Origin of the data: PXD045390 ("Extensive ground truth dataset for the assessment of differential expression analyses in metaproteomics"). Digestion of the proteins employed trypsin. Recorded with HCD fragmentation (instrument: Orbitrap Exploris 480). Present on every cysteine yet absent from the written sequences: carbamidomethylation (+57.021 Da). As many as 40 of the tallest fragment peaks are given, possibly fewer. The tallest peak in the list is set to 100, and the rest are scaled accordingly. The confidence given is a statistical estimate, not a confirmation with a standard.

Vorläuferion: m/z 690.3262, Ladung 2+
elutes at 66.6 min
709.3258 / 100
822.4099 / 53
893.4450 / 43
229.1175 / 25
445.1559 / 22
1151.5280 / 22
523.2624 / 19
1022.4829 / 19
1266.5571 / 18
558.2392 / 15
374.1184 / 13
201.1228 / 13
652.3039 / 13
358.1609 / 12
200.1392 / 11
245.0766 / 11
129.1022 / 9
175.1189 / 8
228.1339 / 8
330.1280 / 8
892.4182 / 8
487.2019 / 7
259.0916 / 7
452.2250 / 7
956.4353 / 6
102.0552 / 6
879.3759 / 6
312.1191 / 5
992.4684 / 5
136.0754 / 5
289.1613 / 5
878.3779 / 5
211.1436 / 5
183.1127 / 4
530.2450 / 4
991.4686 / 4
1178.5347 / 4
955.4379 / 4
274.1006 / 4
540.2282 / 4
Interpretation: IDEEALGEAYNR (prob. 0.99)
PTMs: none
Intensity explained: 85%
Cleavages seen: 11 of 11
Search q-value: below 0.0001
Measured neutral mass: 1378.638 Da
Stretches of unproven order: none
Identified fragments: 175.1189 [y1], 289.1613 [y2], 452.2250 [y3], 523.2624 [y4], 652.3039 [y5], 709.3258 [y6], 822.4099 [y7], 893.4450 [y8], 1022.4829 [y9], 1151.5280 [y10], 1266.5571 [y11], 229.1175 [b2], 358.1609 [b3], 487.2019 [b4], 558.2392 [b5], 540.2282 [b5-H2O], 201.1228 [a2], 530.2450 [a5], 245.0766 [DE internal], 259.0916 [EE internal], 312.1191 [EEA-H2O internal], 330.1280 [EEA internal], 374.1184 [DEE internal], 445.1559 [DEEA internal], 102.0552 [Imm-E], 136.0754 [Imm-Y]